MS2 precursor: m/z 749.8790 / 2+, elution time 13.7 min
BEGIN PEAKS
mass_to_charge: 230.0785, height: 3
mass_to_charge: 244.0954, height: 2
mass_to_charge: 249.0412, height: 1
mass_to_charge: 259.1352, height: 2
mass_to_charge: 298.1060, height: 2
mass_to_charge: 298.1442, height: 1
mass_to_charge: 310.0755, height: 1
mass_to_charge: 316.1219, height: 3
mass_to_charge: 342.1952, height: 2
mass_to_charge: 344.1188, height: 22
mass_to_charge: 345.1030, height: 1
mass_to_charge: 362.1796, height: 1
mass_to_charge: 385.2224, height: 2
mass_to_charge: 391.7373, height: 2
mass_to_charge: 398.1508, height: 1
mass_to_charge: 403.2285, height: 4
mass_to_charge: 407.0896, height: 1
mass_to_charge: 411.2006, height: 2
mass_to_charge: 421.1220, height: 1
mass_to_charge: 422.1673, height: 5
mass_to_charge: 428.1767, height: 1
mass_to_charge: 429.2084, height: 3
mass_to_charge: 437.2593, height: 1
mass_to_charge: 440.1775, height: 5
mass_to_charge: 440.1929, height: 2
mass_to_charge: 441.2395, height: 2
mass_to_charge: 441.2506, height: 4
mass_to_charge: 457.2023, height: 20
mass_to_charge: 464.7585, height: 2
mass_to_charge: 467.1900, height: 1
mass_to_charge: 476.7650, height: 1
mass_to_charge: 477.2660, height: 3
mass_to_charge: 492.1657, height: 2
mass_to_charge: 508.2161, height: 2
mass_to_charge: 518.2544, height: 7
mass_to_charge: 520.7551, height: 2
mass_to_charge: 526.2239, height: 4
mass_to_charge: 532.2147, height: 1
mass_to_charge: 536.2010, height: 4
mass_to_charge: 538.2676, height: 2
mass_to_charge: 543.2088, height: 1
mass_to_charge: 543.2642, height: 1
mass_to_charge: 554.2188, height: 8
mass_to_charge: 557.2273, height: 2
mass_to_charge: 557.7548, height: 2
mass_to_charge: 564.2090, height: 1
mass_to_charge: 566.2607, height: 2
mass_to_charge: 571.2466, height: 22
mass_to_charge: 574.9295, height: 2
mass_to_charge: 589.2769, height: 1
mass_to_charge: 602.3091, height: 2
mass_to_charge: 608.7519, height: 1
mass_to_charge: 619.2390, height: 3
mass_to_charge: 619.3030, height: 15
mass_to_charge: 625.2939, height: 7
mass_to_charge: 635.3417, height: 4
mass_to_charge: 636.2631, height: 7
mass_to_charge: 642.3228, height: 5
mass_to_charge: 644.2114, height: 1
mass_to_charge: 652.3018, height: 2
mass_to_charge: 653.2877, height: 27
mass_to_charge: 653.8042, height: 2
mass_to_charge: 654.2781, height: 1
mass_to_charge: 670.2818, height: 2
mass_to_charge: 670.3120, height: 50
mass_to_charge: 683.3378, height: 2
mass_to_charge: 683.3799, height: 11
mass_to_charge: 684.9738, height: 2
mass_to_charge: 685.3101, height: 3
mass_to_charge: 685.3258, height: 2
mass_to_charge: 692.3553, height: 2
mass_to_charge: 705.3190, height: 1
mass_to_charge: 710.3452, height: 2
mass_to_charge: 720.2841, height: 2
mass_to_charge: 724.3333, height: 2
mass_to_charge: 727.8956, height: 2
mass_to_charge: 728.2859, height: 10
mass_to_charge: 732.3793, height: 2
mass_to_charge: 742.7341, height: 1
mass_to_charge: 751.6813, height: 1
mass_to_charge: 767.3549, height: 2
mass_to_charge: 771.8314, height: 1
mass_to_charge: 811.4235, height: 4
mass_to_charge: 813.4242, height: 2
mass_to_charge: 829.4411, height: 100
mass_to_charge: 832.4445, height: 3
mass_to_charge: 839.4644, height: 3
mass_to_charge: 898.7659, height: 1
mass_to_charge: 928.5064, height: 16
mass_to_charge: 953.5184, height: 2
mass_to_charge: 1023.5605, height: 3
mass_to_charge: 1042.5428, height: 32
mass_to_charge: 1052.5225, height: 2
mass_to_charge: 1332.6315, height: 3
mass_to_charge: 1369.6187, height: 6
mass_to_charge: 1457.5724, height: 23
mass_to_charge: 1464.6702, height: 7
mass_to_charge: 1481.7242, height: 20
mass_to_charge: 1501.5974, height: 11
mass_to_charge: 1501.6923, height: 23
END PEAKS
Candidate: DNNINVPLTDQQK, probability 0.99
Monoisotopic mass: 1497.7423 Da
Intensity explained: 59%
Bonds covered: 10 of 12
Species: Akkermansia muciniphila
Order not shown by the fragments: Q11-K13
Explained peaks: 230.08 b2, 316.12 a3, 344.12 b3, 403.23 y3, 429.21 a4, 440.18 b4-NH3, 457.20 b4, 464.76 y8^2, 518.25 y4, 554.22 b5-NH3, 571.25 b5, 619.30 y5, 635.34 y11^2, 642.32 a6, 652.30 b6-H2O, 653.29 b6-NH3, 670.31 b6, 683.34 PLTDQQ internal, 692.36 y12^2, 732.38 y6, 767.35 b7, 811.42 y7-H2O, 829.44 y7, 928.51 y8, 1042.54 y9

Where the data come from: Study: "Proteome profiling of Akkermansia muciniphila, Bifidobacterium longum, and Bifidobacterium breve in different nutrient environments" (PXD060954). The sample was obtained from Akkermansia muciniphila ATCC BAA-835. The protease here was trypsin. The instrument in this experiment was timsTOF Pro.